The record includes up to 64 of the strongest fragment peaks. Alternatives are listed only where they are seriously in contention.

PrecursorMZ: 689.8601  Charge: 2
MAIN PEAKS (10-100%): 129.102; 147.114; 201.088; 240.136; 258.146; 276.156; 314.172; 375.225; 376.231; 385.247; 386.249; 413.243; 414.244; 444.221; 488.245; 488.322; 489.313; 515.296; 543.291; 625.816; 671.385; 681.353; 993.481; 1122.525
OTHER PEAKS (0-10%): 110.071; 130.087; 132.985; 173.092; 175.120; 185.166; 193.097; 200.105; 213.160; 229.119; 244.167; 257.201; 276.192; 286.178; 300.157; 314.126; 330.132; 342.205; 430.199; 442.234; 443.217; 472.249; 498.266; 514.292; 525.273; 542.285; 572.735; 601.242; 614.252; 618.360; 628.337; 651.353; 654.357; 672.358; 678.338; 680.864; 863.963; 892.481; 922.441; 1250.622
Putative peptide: KKEAGNVFEGGSR 90%
Share of listed intensity explained: 14% | Bonds covered: 7 of 12 | Taxon: Nitratidesulfovibrio vulgaris | Measured neutral mass: 1377.706 Da
Marked peaks: 175.120 (y1), 257.201 (b2), 386.249 (b3), 488.245 (y10-H2O++), 514.292 (b5), 625.816 (y12++), 628.337 (b6), 680.864 (prec-H2O++), 681.353 (prec-NH3++), 922.441 (y9), 993.481 (y10), 1122.525 (y11), 1250.622 (y12)

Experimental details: The study's record names Nitratidesulfovibrio vulgaris str. Hildenborough and Methanococcus maripaludis S2. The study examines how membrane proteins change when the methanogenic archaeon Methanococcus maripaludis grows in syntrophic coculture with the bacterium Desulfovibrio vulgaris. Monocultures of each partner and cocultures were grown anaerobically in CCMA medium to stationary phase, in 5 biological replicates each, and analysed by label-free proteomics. Sample conditions: material: whole cells; medium: CCMA medium, anaerobic, 37 °C; time: stationary phase. Enzyme used for proteolysis: trypsin. The spectra come from Orbitrap Exploris 480, and fragmentation was by HCD.